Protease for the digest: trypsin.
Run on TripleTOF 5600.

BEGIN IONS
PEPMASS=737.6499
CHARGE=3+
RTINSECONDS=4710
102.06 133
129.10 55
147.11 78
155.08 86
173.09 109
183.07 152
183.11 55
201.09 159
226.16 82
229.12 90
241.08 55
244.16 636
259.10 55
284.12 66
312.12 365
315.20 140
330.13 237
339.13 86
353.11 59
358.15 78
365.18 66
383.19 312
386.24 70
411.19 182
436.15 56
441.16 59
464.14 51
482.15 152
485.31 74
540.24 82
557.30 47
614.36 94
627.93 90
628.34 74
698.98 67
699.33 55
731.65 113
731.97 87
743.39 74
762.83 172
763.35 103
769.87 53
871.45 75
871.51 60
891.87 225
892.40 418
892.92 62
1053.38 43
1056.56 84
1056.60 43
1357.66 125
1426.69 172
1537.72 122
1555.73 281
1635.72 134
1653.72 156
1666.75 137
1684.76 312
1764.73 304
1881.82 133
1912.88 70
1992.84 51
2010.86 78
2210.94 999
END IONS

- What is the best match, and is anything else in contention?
  EAEVEES(+79.97)GDEGQKEEVAAPK
ID confidence: very high, 99%

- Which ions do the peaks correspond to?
  a1: 102.06
y1-18: 129.10
b2-18: 183.07
b2: 201.09
y2-18: 226.16
int(EV): 229.12
y2: 244.16
int(EE): 259.10
b3-18: 312.12
y3: 315.20
b3: 330.13
y4: 386.24
b4-18: 411.19
y5: 485.31
b5-18: 540.24
y6: 614.36
p-18^3: 731.65
p-17^3: 731.97
y7: 743.39
y14^2: 762.83
y16^2: 891.87
y17-98^2: 892.40
y10: 1056.56
y13: 1357.66
y14-98: 1426.69
y15-98: 1555.73
y15-18: 1635.72
y15: 1653.72
y16-98: 1684.76
y16-18: 1764.73
y17: 1881.82
y18-98: 1912.88
y18-18: 1992.84
y18: 2010.86
p: 2210.94

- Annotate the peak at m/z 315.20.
  m/z 315.20 is y3: the last 3 residues (APK), charge 1+.